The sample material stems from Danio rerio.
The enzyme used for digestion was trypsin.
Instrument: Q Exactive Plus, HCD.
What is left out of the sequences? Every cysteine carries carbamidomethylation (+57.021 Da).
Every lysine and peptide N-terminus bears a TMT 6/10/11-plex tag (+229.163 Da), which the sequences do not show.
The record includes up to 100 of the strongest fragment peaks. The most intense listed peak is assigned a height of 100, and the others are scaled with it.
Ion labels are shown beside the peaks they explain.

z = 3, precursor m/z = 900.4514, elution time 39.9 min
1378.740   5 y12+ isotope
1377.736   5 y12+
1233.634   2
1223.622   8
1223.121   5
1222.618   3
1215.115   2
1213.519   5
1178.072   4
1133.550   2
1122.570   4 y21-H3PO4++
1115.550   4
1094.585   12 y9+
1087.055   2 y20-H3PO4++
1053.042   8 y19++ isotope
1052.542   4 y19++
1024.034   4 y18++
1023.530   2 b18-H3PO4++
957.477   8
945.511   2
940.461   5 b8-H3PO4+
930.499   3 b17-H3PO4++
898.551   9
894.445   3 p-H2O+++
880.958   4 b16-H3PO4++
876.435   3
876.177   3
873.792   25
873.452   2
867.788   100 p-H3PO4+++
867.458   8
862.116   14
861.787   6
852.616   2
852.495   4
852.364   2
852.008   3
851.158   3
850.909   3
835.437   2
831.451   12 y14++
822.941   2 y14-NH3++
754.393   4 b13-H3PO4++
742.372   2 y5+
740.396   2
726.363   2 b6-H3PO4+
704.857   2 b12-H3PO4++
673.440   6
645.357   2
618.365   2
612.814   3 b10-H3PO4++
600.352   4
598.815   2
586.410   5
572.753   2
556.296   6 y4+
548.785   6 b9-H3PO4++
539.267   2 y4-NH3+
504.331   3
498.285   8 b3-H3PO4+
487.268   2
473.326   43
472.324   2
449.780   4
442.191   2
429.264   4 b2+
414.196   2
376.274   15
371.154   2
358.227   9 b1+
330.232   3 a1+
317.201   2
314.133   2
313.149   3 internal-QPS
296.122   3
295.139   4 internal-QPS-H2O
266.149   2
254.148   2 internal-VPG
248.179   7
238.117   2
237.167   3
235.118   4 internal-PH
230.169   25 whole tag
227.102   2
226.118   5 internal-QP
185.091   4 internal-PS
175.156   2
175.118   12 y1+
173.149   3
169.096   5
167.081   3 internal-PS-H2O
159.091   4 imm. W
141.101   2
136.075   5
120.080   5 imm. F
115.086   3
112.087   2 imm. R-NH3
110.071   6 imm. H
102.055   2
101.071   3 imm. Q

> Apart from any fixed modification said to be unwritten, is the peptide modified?
Yes. To be listed: phosphorylation on S3.

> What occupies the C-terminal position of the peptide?
R (arginine).

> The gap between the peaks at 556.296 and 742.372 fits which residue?
Difference 186.076, in line with tryptophan (W) (residue mass 186.079).

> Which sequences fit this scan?
- QAS(+79.97)GGNVDRQPSVPGVVWPHFR - 99%

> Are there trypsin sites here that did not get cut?
1, namely after R9.

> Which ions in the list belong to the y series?
y1, y4, y5, y9, y12, y14, y18 and y19.

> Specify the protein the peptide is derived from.
RalBP1-associated Eps domain-containing protein 1 isoform X1 (reps1, A0A8M2B7S1), residues 181 to 202.

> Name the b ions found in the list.
b1 and b2.